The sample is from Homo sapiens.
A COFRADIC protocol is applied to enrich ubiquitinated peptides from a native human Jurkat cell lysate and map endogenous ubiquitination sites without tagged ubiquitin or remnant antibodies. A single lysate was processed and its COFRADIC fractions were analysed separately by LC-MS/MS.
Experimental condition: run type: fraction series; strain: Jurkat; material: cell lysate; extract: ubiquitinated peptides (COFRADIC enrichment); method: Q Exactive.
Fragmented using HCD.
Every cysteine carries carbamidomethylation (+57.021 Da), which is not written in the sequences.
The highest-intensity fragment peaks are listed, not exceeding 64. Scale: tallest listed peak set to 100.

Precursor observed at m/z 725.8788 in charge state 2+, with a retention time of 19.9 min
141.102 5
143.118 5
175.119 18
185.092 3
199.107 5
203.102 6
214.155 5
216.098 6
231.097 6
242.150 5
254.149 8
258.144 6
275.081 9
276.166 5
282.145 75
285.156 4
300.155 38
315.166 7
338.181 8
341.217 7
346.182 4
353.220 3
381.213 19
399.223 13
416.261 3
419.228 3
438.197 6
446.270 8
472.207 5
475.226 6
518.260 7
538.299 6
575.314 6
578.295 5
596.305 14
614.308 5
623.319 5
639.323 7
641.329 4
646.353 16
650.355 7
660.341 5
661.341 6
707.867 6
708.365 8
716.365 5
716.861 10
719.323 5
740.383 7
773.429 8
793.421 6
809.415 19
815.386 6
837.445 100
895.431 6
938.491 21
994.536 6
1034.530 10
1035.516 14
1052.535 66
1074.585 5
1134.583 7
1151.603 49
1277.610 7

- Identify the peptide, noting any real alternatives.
  (+42.01)-EKVNTPTTTVYR (prob. 0.99)

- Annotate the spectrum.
  175.12 y1; 338.18 y2; 538.30 y4; 837.45 y7; 419.23 y7++; 938.49 y8; 1052.54 y9; 1151.60 y10; 300.16 b2; 399.22 b3; 614.31 b5; 1034.53 y9-H2O; 1035.52 y9-NH3; 518.26 y9-NH3++; 1134.58 y10-NH3; 282.15 b2-H2O; 381.21 b3-H2O; 596.31 b5-H2O; 185.09 int. TT-H2O; 199.11 int. TP; 203.10 int. TT; 216.10 int. NT; 315.17 int. VNT